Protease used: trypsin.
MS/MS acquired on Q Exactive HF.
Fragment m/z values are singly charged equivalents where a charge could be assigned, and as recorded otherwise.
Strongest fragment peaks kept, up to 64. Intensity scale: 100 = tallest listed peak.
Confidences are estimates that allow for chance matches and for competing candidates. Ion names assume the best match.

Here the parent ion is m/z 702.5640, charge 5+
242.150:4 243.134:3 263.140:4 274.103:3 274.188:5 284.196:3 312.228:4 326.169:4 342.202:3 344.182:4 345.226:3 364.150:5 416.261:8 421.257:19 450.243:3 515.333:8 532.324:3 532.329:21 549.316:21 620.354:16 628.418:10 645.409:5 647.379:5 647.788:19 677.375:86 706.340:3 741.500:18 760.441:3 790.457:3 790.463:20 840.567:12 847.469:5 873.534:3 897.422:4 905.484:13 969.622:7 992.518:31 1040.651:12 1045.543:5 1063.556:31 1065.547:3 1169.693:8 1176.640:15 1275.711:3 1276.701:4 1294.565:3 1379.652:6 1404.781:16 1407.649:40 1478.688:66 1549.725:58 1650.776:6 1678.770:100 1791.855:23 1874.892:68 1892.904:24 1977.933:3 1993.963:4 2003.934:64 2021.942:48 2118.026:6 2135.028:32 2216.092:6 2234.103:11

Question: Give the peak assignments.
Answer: 1678.770 is b16; 677.375 is y6; 1874.892 is b18-H2O; 1478.688 is b14; 2003.934 is b19-H2O; 1549.725 is b15; 2021.942 is b19; 1407.649 is b13; 2135.028 is b20; 1063.556 is y10; 992.518 is y9; 1892.904 is b18; 1791.855 is b17; 549.316 is y4; 647.788 is b12²⁺; 421.257 is y3; 620.354 is y5; 1176.640 is y11; 905.484 is y8; 2234.103 is b21; 1379.652 is a13; 2216.092 is b21-H2O; 1650.776 is a16; 1045.543 is y10-H2O; 274.188 is y2; 344.182 is int(ELT); 242.150 is b3; 326.169 is int(ELT-H2O); 312.228 is int(LVV); 1993.963 is a19; 1294.565 is b12; 790.457 is y7; 274.103 is int(ASD); 243.134 is int(EL); 284.196 is int(VLA); 450.243 is b5; 342.202 is int(ELV); 1275.711 is y12

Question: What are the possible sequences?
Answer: VAAAHDERGEEELAAELTELVVLASDLGAQFVR
How sure: confident
Alternatives: none close

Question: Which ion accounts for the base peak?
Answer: m/z 1678.770 represents b16, namely the first 16 residues (VAAAHDERGEEELAAE), charge 1+.

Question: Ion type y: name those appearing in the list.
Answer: y2, y3, y4, y5, y6, y7, y8, y9, y10, y11 and y12.